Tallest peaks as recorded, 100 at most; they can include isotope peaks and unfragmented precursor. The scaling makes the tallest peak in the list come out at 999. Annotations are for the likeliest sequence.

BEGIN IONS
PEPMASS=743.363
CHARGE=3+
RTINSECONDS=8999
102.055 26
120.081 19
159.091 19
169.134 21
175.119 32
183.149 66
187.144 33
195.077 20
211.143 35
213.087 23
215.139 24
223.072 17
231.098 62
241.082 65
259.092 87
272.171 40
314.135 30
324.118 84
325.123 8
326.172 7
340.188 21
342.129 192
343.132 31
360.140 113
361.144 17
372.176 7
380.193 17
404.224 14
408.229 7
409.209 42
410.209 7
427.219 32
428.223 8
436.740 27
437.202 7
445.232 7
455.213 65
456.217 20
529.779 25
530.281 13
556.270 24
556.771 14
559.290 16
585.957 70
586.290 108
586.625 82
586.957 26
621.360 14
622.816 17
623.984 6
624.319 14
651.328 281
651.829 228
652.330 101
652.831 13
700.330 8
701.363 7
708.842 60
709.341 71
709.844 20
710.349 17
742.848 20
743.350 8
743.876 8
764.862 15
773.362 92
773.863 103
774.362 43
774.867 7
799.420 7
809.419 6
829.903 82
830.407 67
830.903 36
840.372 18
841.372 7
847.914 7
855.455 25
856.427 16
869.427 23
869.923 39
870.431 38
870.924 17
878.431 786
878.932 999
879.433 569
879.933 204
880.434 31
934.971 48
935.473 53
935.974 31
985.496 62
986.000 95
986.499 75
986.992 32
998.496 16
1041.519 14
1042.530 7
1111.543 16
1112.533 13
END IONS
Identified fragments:
a1: 102.055
imm. W: 159.091
y1: 175.119
LP-CO internal: 183.149
TL-CO internal: 187.144
LP internal: 211.143
TL internal: 215.139
a2: 231.098
b2-H2O: 241.082
b2: 259.092
PLE internal: 340.188
b3-H2O: 342.129
b3-H2O+i: 343.132
b3: 360.140
b3+i: 361.144
y4: 404.224
y8²⁺: 408.229
y9²⁺: 436.740
b4-H2O: 455.213
b4-H2O+i: 456.217
y10²⁺: 529.779
y10²⁺+i: 530.281
y11²⁺: 622.816
y12²⁺: 651.328
y12²⁺+i: 651.829
y12²⁺+2i: 652.330
y12²⁺+3i: 652.831
y13-NH3²⁺: 700.330
y7-NH3: 701.363
y13²⁺: 708.842
y13²⁺+i: 709.341
y13²⁺+2i: 709.844
y13²⁺+3i: 710.349
y14²⁺: 773.362
y14²⁺+i: 773.863
y14²⁺+2i: 774.362
y14²⁺+3i: 774.867
y15²⁺: 829.903
y15²⁺+i: 830.407
y15²⁺+2i: 830.903
y16-H2O²⁺: 869.427
y16-NH3²⁺: 869.923
y16-NH3²⁺+i: 870.431
y16²⁺: 878.431
y16²⁺+i: 878.932
y16²⁺+2i: 879.433
y16²⁺+3i: 879.933
y17²⁺: 934.971
y17²⁺+i: 935.473
y17²⁺+2i: 935.974
y18²⁺: 985.496
y18²⁺+i: 986.000
y18²⁺+2i: 986.499
y18²⁺+3i: 986.992
y10-NH3: 1041.519
y10-NH3+i: 1042.530
Candidate: EETLPLEDGWWGPGTRSAAR (0.99)
Formula: C98H146N28O32
Calculated monoisotopic mass: 2227.0658 Da
Explained intensity: 84%
Bonds covered: 13 of 19
From protein: Epoxide hydrolase 1 (EPHX1, P07099)
Location: 24-43

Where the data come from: Species: Homo sapiens. The sample: method: Q Exactive, LC-MS/MS. The protease used was trypsin. Fragmentation was carried out by HCD.